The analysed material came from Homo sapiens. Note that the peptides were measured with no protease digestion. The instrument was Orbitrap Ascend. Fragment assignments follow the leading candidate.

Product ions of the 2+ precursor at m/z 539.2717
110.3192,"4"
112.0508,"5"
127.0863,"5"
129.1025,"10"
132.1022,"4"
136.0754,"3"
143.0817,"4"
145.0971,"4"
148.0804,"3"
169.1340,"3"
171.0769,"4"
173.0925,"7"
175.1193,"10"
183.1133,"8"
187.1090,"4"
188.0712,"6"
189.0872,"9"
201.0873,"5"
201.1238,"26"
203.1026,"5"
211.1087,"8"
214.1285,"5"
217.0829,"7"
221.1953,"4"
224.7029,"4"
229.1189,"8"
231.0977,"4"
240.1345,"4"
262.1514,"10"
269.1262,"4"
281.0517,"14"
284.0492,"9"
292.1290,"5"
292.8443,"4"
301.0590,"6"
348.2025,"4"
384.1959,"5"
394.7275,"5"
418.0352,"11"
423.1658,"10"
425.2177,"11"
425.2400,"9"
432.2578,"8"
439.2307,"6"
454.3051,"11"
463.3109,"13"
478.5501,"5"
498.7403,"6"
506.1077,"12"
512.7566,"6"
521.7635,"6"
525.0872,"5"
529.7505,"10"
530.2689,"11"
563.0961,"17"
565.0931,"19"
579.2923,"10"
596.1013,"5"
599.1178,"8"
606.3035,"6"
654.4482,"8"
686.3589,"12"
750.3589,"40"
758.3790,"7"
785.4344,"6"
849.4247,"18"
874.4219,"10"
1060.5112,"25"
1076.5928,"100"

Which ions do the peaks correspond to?
175.12 = y1, 201.12 = a2, 211.11 = b2-H2O, 229.12 = b2, 262.15 = y2, 425.22 = y8++, 432.26 = y4, 530.27 = prec-H2O++, 579.29 = y5, 686.36 = y7-CH4SO, 750.36 = y7, 849.42 = y8

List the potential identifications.
1) EVVGNM(+15.99)AVSR (confidence 99%)

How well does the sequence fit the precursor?
Calc. m/z 539.2715, error +0.4 ppm.